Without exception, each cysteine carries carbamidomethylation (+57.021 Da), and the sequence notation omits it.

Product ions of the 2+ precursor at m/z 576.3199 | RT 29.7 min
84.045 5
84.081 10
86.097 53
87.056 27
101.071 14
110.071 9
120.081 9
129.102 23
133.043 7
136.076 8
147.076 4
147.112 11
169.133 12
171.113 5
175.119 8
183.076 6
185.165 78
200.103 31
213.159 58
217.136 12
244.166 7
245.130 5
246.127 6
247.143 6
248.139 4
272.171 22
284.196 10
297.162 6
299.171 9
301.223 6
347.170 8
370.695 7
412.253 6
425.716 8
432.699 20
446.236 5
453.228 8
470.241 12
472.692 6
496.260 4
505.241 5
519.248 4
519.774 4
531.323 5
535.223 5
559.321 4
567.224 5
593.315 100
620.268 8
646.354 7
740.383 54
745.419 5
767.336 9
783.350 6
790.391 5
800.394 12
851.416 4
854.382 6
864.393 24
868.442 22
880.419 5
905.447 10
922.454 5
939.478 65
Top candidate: IVAQFPSHPR
Confidence: near certain
Molecular formula: C53H82N16O13 | Monoisotopic mass: 1150.6247 Da | Precursor mass error: +0.5 ppm | Explained intensity: 67% | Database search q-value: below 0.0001 | Source protein: Uncharacterized protein (A0A7M7IP25) | Measured neutral mass: 1150.625 Da
Fragment assignments: immonium Q-17 (84.05), immonium L/I (86.10), immonium Q (101.07), immonium H (110.07), immonium F (120.08), int VA (171.11), y1 (175.12), a2 (185.17), int AQ (200.10), b2 (213.16), int FP (245.13), y2 (272.17), b3 (284.20), y5(2+) (297.16), int VAQ (299.17), int AQF (347.17), y6(2+) (370.70), b4 (412.25), y7-18(2+) (425.72), int VAQF (446.24), y8(2+) (470.24), y4 (496.26), y9(2+) (519.77), b5 (559.32), y5 (593.32), y6 (740.38), y7-17 (851.42), y7 (868.44), y8-17 (922.45), y8 (939.48)
Likely interfering peptide: SSNPFDNM[Oxidation]PK, charge 2, m/z 576.75; its peaks: y1 (147.11), y2 (244.17), y4 (505.24), y5 (620.27), y6 (767.34), y7 (864.39)

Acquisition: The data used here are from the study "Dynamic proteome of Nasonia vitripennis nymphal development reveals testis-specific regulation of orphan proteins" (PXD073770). Sample source (organism): Nasonia vitripennis. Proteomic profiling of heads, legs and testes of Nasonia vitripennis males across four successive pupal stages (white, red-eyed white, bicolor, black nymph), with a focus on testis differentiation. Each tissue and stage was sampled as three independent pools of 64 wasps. The protease here was trypsin. Instrument for these spectra: Q Exactive HF.